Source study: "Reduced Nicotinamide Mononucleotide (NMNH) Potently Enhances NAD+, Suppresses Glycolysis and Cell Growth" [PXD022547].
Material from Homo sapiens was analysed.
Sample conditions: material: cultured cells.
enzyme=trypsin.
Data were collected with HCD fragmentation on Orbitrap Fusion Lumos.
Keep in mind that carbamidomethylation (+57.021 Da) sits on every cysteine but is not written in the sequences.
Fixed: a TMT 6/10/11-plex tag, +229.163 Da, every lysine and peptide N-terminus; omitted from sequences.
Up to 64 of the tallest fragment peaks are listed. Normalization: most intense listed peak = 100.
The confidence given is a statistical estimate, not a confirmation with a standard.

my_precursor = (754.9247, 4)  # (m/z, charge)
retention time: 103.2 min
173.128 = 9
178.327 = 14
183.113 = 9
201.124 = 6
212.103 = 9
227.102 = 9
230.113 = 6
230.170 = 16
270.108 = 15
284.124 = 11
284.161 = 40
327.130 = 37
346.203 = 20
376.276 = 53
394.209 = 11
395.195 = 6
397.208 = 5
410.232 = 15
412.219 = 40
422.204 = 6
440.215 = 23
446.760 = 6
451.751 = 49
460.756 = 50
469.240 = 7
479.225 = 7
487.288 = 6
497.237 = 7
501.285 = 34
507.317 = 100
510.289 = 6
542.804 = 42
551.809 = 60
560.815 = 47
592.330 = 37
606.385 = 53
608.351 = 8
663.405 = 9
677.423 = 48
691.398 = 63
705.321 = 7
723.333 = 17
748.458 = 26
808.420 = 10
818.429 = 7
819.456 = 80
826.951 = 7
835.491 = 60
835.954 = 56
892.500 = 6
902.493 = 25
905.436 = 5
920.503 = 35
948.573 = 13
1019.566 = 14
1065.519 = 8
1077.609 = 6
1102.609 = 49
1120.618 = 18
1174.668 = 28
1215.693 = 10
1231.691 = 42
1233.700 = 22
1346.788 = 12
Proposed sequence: FTGGVQTVTLIPGDGIGPEISAAVMK (prob. 0.99)
Mods: only the fixed ones
Calculated monoisotopic mass: 3015.6720 Da
Precursor mass error: -0.8 ppm
Cleavages seen: 18 of 25
Source protein: Isocitrate dehydrogenase [NAD] subunit alpha, mitochondrial (IDH3A, P50213)
Position in protein: 27-52
Species: Homo sapiens
Termini: one end was not made by the enzyme
Order not shown by the fragments: F1-G4, P12-I16
Fragment ions:
173.128 = 9 int TV-CO
178.327 = 14 none
183.113 = 9 int TV-H2O
201.124 = 6 int TV
212.103 = 9 int QT-H2O
227.102 = 9 int PE
230.113 = 6 int QT
230.170 = 16 whole tag
270.108 = 15 int PGD
284.124 = 11 int GPE
284.161 = 40 none
327.130 = 37 int PGDG
346.203 = 20 none
376.276 = 53 y1
394.209 = 11 none
395.195 = 6 none
397.208 = 5 int IGPE
410.232 = 15 none
412.219 = 40 none
422.204 = 6 none
440.215 = 23 int PGDGI
446.760 = 6 none
451.751 = 49 none
460.756 = 50 none
469.240 = 7 none
479.225 = 7 none
487.288 = 6 none
497.237 = 7 int PGDGIG
501.285 = 34 none
507.317 = 100 y2
510.289 = 6 none
542.804 = 42 none
551.809 = 60 none
560.815 = 47 none
592.330 = 37 b4
606.385 = 53 y3
608.351 = 8 none
663.405 = 9 a5
677.423 = 48 y4
691.398 = 63 b5
705.321 = 7 none
723.333 = 17 none
748.458 = 26 y5
808.420 = 10 none
818.429 = 7 none
819.456 = 80 b6
826.951 = 7 y15-H2O++
835.491 = 60 y6
835.954 = 56 y15++
892.500 = 6 y16++
902.493 = 25 b7-H2O
905.436 = 5 none
920.503 = 35 b7
948.573 = 13 y7
1019.566 = 14 b8
1065.519 = 8 none
1077.609 = 6 y8
1102.609 = 49 b9-H2O
1120.618 = 18 b9
1174.668 = 28 y9
1215.693 = 10 b10-H2O
1231.691 = 42 y10
1233.700 = 22 b10
1346.788 = 12 b11